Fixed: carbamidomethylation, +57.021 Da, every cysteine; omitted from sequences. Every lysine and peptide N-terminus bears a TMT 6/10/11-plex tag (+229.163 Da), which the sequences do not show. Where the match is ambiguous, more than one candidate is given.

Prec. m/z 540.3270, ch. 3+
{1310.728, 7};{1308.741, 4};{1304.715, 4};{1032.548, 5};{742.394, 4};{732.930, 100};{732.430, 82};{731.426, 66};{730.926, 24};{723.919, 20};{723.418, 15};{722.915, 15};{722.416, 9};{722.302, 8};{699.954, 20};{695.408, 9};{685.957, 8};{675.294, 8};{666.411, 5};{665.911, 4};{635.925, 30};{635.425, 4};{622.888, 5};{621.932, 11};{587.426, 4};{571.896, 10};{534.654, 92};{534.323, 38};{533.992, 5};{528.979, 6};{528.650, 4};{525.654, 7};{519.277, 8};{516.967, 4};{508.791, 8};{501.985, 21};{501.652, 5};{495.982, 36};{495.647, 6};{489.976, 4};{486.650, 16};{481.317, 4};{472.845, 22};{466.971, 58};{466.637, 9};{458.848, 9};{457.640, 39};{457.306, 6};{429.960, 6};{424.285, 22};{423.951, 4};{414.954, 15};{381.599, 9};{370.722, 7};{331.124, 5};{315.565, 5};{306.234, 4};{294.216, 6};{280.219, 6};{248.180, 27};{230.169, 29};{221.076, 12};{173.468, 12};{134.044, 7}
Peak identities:
m/z 134.044: y1
m/z 221.076: y2
m/z 230.169: tag ion
m/z 294.216: b1++
m/z 331.124: y3-H2O
m/z 472.845: b2++
m/z 534.323: precursor-H2O+++
m/z 534.654: precursor-NH3+++
m/z 571.896: b4++
m/z 587.426: b1
m/z 635.925: b5++
m/z 675.294: y6
m/z 699.954: b6++
m/z 1032.548: y7
Peptide: KKPTQQSD
Certainty: 0.99
Other possibilities: none found
Modified residues: only the fixed ones; Calculated mass: 1617.9659 Da; Mass error: -4.1 ppm; Explained intensity: 27%; Protein: Methionine aminopeptidase 2 (CTHT_0063100, G0SEA9); Position in protein: 72-79; Protein's organism: Chaetomium thermophilum; Observed mass: 1617.959 Da

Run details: The analysed material came from Thermochaetoides thermophila. Sample details: strain: CGMCC 3.17990; material: mycelium; medium: CCM medium; time: 3 days growth; temperature: 30, 50 and 55 °C mixed in one TMT set; fraction: 12. Protease for the digest: trypsin. MS instrument: Q Exactive Plus | fragmentation: HCD.